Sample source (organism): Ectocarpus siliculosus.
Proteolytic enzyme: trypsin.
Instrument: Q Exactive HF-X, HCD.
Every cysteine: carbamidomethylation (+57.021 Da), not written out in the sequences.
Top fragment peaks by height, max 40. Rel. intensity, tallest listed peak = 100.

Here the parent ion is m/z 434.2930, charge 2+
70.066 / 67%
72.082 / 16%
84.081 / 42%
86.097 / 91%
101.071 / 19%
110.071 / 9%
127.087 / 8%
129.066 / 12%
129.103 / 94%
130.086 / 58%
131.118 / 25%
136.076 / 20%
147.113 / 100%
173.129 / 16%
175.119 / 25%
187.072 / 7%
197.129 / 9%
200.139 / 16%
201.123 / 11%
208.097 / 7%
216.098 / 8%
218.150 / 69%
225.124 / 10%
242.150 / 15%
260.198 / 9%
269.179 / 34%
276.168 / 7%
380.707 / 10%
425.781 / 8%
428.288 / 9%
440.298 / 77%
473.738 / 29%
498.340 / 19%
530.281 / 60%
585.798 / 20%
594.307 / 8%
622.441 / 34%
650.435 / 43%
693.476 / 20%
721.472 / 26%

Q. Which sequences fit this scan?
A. RVLAPLAK
Match probability: 99%

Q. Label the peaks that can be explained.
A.
mz,ion
147.113,y1+
218.150,y2+
428.288,y4+
440.298,b4+
269.179,b5++
650.435,b6+
721.472,b7+
129.103,y1-H2O+
130.086,y1-NH3+
200.139,y2-H2O+
201.123,y2-NH3+
622.441,a6+
693.476,a7+
425.781,precursor-NH3++
70.066,Imm-P
72.082,Imm-V
84.081,Imm-K-NH3
86.097,Imm-L/I

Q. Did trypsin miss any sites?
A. Total missed: 1 (after R1).

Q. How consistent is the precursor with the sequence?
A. The mass error is +1.5 ppm, as the calculated m/z is 434.2924.

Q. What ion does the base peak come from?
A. m/z 147.113 is assigned as y1+, that is, the last residue (K), charge 1+.